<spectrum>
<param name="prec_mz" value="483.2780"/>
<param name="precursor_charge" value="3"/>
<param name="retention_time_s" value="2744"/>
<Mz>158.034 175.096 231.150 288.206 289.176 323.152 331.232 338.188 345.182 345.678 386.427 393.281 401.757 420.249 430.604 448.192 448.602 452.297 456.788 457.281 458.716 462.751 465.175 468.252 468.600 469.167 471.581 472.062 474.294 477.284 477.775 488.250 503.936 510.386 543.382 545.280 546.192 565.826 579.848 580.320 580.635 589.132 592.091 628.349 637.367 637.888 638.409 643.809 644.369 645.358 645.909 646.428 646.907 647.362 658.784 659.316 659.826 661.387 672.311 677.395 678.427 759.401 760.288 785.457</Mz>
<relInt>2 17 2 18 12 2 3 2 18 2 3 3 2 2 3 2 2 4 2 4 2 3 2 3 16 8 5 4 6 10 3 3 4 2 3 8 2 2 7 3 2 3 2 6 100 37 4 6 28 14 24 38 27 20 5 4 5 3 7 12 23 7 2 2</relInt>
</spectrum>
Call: (+304.21)-RVEITGPTDR, probability 99%
Modified residues: a TMTpro tag on the N-terminus
Precursor mass error: +0.4 ppm
Explained intensity: 26%
Bond coverage: 6 of 9
Interpreted peaks:
b9++	637.367
p-H2O+++	477.284
y5	545.280
y7	759.401
b8++	579.848
b9-H2O++	628.349
b5++	452.297
b2-NH3	543.382
y4	488.250
b4++	401.757
b4-NH3	785.457

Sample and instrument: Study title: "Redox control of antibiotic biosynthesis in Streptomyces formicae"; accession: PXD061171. Sample origin: Streptomyces formicae. The sample: material: whole-cell biomass; medium: SFM agar; time: 5 days growth. Digestion was done with trypsin. Peptides were fragmented with CID and the spectra were recorded on Orbitrap Eclipse.